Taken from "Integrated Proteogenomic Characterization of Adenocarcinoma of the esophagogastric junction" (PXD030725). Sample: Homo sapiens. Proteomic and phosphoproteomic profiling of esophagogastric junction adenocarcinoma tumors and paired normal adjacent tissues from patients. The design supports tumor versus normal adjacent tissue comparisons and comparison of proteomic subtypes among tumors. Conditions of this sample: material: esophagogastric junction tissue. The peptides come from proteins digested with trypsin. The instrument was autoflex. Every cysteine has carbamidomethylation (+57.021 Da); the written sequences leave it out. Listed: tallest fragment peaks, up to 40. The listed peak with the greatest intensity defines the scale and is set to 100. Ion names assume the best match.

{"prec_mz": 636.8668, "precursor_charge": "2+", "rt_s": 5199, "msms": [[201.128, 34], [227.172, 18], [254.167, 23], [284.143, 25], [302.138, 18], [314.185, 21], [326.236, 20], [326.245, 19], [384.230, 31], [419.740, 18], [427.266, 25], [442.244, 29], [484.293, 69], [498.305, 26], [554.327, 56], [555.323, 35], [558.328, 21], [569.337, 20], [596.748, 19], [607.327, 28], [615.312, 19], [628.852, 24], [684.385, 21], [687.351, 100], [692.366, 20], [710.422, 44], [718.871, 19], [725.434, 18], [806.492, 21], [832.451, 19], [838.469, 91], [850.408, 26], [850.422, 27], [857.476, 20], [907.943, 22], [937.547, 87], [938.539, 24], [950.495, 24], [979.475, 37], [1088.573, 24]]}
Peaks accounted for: b7 554.327, b11 838.469, b12 +V 937.547
Possible identities:
- VAGIAAALGGGVLGF - tentative, 60%
Neutral mass: 1271.719 Da